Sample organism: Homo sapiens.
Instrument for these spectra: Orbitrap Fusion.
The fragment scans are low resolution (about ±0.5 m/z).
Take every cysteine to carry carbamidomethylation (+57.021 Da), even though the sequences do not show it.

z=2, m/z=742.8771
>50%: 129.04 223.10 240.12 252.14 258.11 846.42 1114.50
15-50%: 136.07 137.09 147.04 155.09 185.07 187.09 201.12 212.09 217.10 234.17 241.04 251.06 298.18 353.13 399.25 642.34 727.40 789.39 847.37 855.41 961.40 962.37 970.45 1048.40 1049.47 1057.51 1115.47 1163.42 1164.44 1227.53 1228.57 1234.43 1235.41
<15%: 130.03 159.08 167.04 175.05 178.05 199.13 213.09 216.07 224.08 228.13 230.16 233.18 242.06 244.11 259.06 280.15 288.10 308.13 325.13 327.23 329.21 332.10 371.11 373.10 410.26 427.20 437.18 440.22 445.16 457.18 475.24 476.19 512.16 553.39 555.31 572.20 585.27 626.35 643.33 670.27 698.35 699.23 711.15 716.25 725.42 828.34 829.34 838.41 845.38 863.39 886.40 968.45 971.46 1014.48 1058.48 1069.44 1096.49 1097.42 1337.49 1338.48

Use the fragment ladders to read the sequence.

The precursor sits at m/z 742.8771 with charge 2+, so the neutral mass is 1483.740 Da.

Stepping through the y ions from the C-terminus, beginning from water plus a proton (19.018):
y ion 155.09: +136.07 = an open gap
y ion 252.14: +97.05 = P
y ion 399.25: +147.11 = F
y ion 512.16: +112.91 = L/I
y ion 626.35: +114.19 = N
y ion 727.40: +101.05 = T
y ion 855.41: +128.01 = K/Q
y ion 970.45: +115.04 = D
y ion 1057.51: +87.06 = S
y ion 1114.50: +56.99 = G
y ion 1227.53: +113.03 = L/I
The gap from the last y ion to the whole peptide (MH+) is 257.22, which corresponds to a gap that fits A + W, or C(+57.02) + P, or E + K/Q, or R + T (order open)

From the N-terminus, the b series, with one proton (1.007) as its origin:
b2 258.11: +257.10 = a gap that fits A + W, or C(+57.02) + P, or E + K/Q, or R + T (order open)
b3 371.11: +113.00 = L/I

So far the sequence reads {257.10}LGSD(K/Q)TNLFP{136.07}, with masses in place of the unread parts. Leu and Ile weigh the same, so both are written L.

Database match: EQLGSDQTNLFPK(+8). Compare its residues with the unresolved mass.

257.10 Da is EQ, whose residues add up to 257.101.
136.07 Da is K(+8), whose residues add up to 136.109.
Whole peptide: calculated 1483.740 Da, measured 1483.740.

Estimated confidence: 0.99
Assigned peaks: 137.09 y1-18; 155.09 y1; 230.16 a2; 234.17 y2-18; 240.12 b2-18; 252.14 y2; 258.11 b2; 353.13 b3-18; 371.11 b3; 399.25 y3; 410.26 b4-18; 512.16 y4; 626.35 y5; 727.40 y6; 838.41 y7-17; 855.41 y7; 970.45 y8; 971.46 y8 iso1; 1057.51 y9; 1058.48 y9 iso1; 1069.44 b10-17; 1096.49 y10-18; 1097.42 y10-18 iso1; 1114.50 y10; 1115.47 y10 iso1; 1227.53 y11; 1228.57 y11 iso1